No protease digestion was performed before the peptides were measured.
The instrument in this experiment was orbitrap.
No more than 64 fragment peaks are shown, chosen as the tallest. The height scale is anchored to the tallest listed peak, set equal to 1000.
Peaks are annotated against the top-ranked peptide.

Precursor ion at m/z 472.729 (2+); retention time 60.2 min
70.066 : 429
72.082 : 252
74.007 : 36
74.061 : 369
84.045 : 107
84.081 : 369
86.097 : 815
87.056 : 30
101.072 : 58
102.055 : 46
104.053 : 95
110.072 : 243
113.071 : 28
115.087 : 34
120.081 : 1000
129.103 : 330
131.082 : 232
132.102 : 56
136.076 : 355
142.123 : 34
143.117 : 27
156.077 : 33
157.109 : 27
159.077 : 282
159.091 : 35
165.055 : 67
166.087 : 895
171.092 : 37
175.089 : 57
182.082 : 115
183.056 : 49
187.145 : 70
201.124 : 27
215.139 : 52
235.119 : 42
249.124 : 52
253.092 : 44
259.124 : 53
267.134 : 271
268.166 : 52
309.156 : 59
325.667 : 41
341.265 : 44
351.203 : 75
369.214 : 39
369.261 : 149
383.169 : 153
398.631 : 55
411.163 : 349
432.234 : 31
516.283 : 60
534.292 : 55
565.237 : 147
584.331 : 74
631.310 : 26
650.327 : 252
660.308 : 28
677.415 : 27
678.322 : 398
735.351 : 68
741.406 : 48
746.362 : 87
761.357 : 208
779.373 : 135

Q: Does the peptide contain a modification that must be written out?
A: No modification to report.

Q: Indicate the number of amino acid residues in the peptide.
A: 9 residues in total.

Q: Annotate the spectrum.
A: y1 +F 166.087, y2 +T 267.134, y5 +PGL 534.292, b2 +SA 159.077, b4 +DH 411.163, b6 +PG 565.237, b7 +L 678.322, b8 +T 779.373, y2-18 249.124, y5-18 516.283, b7-18 660.308, b8-18 761.357, a2 131.082, a4 383.169, a7 650.327, LT-28 internal 187.145, LT internal 215.139, HP internal 235.119, DH internal 253.092, PGL internal 268.166, PGLT internal 369.214, imm P 70.066, imm T 74.061, imm L/I 86.097, imm H 110.072, imm F 120.081

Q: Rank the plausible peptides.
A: SADHPGLTF
Est. probability: 99%
Other contenders: n/a

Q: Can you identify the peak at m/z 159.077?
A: m/z 159.077 is assigned as b2, that is, the first 2 residues (SA), charge 1+.

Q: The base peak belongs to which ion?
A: The ion at m/z 120.081 is imm F, corresponding to the immonium ion of phenylalanine.